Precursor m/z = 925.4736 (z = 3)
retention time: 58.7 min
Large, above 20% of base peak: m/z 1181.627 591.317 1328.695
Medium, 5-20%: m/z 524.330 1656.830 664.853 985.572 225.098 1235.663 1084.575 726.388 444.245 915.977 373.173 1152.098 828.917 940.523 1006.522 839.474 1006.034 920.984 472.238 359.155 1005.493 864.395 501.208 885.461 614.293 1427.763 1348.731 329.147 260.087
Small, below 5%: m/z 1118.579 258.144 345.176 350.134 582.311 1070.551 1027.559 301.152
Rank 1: VTDGVYEGIAIGGDVFPGSTLSDHVLR
Conf.: firm
Molecular formula: C123H192N32O41
Precursor error: +2.4 ppm
Explained intensity: 79%
Backbone bonds with an ion: 16 of 26
Stretches of unproven order: V1-G4, G8-I9, G12-D14, S22-D23, H24-R27
Assigned peaks:
m/z 329.147: int GGDV
m/z 345.176: a4
m/z 350.134: int YEG
m/z 373.173: b4
m/z 444.245: a5
m/z 472.238: b5
m/z 524.330: y4
m/z 582.311: y11-18^2
m/z 591.317: y11^2
m/z 664.853: y12^2
m/z 726.388: y6
m/z 828.917: y16^2
m/z 839.474: y7
m/z 885.461: y17^2
m/z 920.984: y18^2
m/z 940.523: y8
m/z 1005.493: b10
m/z 1006.034: y20^2
m/z 1027.559: y9
m/z 1070.551: y21^2
m/z 1084.575: y10
m/z 1118.579: b11
m/z 1152.098: y22^2
m/z 1181.627: y11
m/z 1328.695: y12
m/z 1427.763: y13
m/z 1656.830: y16
Probable second peptide in the scan: HSEFISYPISLWIEK, 2+, precursor 924.98. Ions: b2 225.098, b4 501.208, b5 614.293, y8 985.572, y10 1235.663

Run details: Digestion enzyme: trypsin. Source instrument: Q Exactive HF.